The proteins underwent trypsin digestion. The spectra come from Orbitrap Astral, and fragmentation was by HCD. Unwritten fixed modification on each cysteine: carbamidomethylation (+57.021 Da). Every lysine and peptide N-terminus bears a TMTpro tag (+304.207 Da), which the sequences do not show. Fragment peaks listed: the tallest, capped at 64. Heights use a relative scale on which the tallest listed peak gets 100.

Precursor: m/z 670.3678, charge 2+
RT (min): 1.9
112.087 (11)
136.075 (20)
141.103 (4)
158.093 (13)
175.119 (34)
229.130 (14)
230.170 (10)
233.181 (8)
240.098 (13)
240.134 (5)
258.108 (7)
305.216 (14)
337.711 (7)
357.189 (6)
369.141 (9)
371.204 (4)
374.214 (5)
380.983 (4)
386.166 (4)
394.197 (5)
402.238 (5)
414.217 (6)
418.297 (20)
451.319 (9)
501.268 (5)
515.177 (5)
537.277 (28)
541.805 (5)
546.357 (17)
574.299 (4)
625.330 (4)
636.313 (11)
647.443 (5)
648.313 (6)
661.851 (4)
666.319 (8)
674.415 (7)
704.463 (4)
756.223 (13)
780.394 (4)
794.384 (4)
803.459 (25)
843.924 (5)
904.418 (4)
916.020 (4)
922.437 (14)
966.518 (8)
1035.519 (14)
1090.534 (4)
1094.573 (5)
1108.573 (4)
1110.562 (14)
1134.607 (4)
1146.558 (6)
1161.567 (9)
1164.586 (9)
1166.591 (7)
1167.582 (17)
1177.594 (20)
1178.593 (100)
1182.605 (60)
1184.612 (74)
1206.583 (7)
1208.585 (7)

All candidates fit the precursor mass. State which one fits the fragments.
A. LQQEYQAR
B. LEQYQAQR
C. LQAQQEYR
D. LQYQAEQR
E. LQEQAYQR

A, sequence LQQEYQAR.

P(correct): 99%
Annotated peaks:
  175.12 y1
  374.21 y3
  537.28 y4
  666.32 y5
  794.38 y6
  922.44 y7
  418.30 b1
  546.36 b2
  674.42 b3
  803.46 b4
  966.52 b5
  1094.57 b6
  158.09 y1-NH3
  229.13 y2-NH3
  357.19 y3-NH3
  648.31 y5-H2O
  904.42 y7-H2O
  661.85 precursor-NH3++
  386.17 int. QQE
  112.09 immonium R-NH3
  136.08 immonium Y
  305.22 whole tag